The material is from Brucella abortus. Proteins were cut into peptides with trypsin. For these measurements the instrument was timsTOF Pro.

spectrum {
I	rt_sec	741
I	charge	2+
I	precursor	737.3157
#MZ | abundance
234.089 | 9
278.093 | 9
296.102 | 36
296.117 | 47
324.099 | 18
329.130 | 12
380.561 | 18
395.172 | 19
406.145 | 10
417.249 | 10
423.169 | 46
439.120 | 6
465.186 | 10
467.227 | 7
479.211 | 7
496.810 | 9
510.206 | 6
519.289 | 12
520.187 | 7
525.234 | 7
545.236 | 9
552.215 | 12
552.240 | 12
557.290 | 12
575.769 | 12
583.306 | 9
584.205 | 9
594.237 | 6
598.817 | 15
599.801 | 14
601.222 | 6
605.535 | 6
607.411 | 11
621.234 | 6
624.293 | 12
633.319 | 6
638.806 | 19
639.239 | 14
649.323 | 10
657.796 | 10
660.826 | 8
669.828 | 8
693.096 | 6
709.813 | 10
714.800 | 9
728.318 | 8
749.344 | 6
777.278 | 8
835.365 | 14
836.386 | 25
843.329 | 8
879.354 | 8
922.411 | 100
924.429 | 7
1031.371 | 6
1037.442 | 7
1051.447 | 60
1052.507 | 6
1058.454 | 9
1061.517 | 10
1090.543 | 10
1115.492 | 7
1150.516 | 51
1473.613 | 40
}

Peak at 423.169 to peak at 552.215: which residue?
The difference is 129.046, which corresponds to glutamate (E), residue mass 129.043.

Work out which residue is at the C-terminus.
It is lysine (K).

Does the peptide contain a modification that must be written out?
Yes, the peptide carries carbamidomethylation on C1.

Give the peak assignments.
417.25 y4; 633.32 y6 +DT; 835.37 y8 +SD; 922.41 y9 +S; 1051.45 y10 +E; 1150.52 y11 +V; 575.77 y11++; 324.10 b2 +C(+57.02)Y; 423.17 b3 +V; 552.22 b4 +E; 639.24 b5 +S; 621.23 b5-H2O; 296.10 a2; 395.17 a3; 728.32 precursor-H2O++; 1473.61 precursor; 479.21 int YVES

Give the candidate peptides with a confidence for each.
{"C(+57.02)YVESSDDTQAAK": 0.99}

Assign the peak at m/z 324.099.
m/z 324.099 is due to b2, that is, the first 2 residues (CY), charge 1+.

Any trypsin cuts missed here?
Zero missed sites.

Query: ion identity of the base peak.
m/z 922.411 is due to y9, that is, the last 9 residues (SSDDTQAAK), charge 1+.